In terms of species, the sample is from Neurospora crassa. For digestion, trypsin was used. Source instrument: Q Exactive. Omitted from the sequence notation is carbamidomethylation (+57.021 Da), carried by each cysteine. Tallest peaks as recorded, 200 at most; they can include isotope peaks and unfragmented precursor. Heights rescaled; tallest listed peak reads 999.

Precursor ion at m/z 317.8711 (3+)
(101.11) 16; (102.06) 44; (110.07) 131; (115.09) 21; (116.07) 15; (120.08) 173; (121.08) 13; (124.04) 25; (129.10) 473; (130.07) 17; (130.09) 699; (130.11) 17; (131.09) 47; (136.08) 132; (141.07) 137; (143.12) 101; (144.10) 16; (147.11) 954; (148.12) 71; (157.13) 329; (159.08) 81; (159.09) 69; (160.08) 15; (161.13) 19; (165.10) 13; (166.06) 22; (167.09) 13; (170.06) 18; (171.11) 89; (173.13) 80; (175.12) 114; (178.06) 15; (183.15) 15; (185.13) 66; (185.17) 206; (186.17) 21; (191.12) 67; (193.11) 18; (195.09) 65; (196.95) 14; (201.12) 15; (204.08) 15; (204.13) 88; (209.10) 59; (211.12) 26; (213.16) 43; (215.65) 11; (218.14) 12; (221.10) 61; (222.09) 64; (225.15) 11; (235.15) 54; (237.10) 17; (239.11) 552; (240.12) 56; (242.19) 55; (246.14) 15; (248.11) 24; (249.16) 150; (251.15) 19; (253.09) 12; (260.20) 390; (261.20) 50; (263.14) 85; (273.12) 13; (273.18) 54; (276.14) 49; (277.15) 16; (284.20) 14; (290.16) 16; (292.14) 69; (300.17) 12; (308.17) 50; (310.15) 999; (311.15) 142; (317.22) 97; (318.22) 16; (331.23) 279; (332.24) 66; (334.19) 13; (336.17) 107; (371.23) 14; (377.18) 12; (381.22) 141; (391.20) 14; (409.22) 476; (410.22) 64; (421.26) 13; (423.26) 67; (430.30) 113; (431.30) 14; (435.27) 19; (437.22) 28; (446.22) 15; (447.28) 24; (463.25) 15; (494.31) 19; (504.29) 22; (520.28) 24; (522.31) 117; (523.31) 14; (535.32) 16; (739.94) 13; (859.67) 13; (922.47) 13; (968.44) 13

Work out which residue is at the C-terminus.
K (lysine).

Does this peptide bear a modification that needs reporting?
None to report.

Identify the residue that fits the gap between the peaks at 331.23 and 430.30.
The two peaks differ by 99.07; this matches valine (V), residue mass 99.07.

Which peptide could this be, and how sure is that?
- THAVLVAIK | 99%

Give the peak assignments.
101.11  Imm-K
110.07  Imm-H
129.10  y1-H2O
130.09  y1-NH3
130.11  y1-H2O isotope
131.09  y1-NH3 isotope
143.12  internal AV-CO
147.11  y1
148.12  y1 isotope
157.13  internal AI-CO
171.11  internal AV
185.13  internal AI
185.17  internal VL-CO
186.17  internal VL-CO isotope
209.10  internal HA
211.12  a2
213.16  internal VL
215.65  y4++
221.10  b2-H2O
239.11  b2
240.12  b2 isotope
242.19  y2-H2O
260.20  y2
261.20  y2 isotope
284.20  internal AVL
292.14  b3-H2O
308.17  internal HAV
310.15  b3
311.15  b3 isotope
331.23  y3
332.24  y3 isotope
381.22  a4
391.20  b4-H2O
409.22  b4
410.22  b4 isotope
430.30  y4
494.31  a5
504.29  b5-H2O
522.31  b5
523.31  b5 isotope

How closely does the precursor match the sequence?
Compared with the calculated m/z (317.8710), the error amounts to +0.2 ppm.